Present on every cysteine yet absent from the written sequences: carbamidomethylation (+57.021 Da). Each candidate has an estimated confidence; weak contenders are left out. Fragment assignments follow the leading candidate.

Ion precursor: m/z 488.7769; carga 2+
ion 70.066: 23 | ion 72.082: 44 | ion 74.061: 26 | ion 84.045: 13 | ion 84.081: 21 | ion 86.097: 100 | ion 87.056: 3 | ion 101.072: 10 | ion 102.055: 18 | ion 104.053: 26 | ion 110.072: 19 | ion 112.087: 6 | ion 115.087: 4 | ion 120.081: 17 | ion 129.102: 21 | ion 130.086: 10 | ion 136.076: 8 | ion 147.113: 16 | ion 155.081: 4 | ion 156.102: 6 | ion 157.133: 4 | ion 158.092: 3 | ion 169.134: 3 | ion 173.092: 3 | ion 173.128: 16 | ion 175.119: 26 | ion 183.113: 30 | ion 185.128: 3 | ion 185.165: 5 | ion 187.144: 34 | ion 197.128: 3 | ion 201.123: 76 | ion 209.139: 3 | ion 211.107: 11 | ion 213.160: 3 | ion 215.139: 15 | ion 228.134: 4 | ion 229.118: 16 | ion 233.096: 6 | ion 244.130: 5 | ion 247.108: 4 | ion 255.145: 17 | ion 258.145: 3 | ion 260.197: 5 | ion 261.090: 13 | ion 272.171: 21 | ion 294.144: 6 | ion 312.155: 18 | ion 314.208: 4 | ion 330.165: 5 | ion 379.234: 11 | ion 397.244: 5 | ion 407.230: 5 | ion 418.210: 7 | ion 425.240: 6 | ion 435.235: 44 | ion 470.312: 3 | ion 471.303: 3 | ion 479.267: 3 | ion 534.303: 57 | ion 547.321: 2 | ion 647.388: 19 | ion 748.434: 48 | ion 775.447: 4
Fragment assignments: 175.119 y(1) | 272.171 y(2) | 435.235 y(3) | 534.303 y(4) | 647.388 y(5) | 748.434 y(6) | 229.118 b(2) | 330.165 b(3) | 158.092 y(1)-17 | 255.145 y(2)-17 | 418.210 y(3)-17 | 211.107 b(2)-18 | 312.155 b(3)-18 | 425.240 b(4)-18 | 102.055 a(1) | 201.123 a(2) | 185.165 internal LV-28 | 187.144 internal TL-28 | 197.128 internal TL-18 | 213.160 internal LV | 215.139 internal TL | 314.208 internal VTL | 70.066 immonium P | 72.082 immonium V | 74.061 immonium T | 84.045 immonium E-18 | 86.097 immonium L/I | 112.087 immonium R-17 | 136.076 immonium Y
Assignment: EVTLVYPR
Confidence: almost certain, 99%
Molecular formula: C45H73N11O13; Error: +0.3 ppm; Matched intensity: 69%; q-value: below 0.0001; Source protein: Regulator of nucleoside diphosphate kinase (rnk, Q1D5H4); Location: 74-81; Taxon: Myxococcus xanthus; Order not shown by the fragments: E1-V2

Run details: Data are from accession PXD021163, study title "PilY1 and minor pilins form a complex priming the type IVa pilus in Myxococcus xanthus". Sample from Myxococcus xanthus DK 1622. Recorded for this sample: strain: DK1622 derivative. Peptides were generated by digestion with trypsin. Instrument used: Q Exactive.